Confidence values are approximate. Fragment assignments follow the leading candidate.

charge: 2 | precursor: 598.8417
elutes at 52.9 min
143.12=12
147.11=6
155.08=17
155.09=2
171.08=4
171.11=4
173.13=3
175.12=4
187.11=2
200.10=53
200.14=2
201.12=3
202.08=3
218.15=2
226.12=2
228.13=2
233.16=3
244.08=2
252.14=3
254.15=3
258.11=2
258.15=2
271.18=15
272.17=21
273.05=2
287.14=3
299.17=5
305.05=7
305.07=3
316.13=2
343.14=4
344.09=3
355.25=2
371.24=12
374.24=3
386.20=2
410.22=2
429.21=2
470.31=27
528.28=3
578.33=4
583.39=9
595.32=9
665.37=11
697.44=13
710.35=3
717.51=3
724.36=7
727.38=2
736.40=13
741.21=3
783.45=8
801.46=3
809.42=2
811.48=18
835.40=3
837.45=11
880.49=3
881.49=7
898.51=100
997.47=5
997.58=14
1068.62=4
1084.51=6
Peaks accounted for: 143.12 (internal AV-CO), 171.11 (internal AV), 187.11 (internal VS), 200.10 (b3), 200.14 (internal NI-CO), 202.08 (internal SN), 228.13 (internal NI), 258.15 (internal AVS), 271.18 (a4), 272.17 (y2), 299.17 (b4), 316.13 (internal SNN), 355.25 (internal VVR), 371.24 (y3), 386.20 (b5), 429.21 (internal SNNI), 470.31 (y4), 583.39 (y5), 697.44 (y6), 710.35 (b8-NH3), 727.38 (b8), 809.42 (b9-NH3), 811.48 (y7), 880.49 (y8-H2O), 881.49 (y8-NH3), 898.51 (y8), 997.58 (y9), 1068.62 (y10)
Call: GAAVSNNIVVRP (0.99)
Calculated monoisotopic mass: 1195.6673 Da; Precursor error: +1.3 ppm; Intensity explained: 67%; Bonds covered: 9 of 11; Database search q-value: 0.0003; Organism: Mus musculus; Precursor neutral mass: 1195.669 Da; Cleavage: one end was not made by the enzyme; Residues whose order the peaks leave open: G1-A2, R11-P12

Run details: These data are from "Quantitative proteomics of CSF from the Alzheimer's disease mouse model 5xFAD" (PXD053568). Species sampled: Mus musculus. Sample conditions: material: cerebrospinal fluid. The proteins underwent trypsin digestion. The measurements used Q Exactive HF as the mass spectrometer and HCD for fragmentation.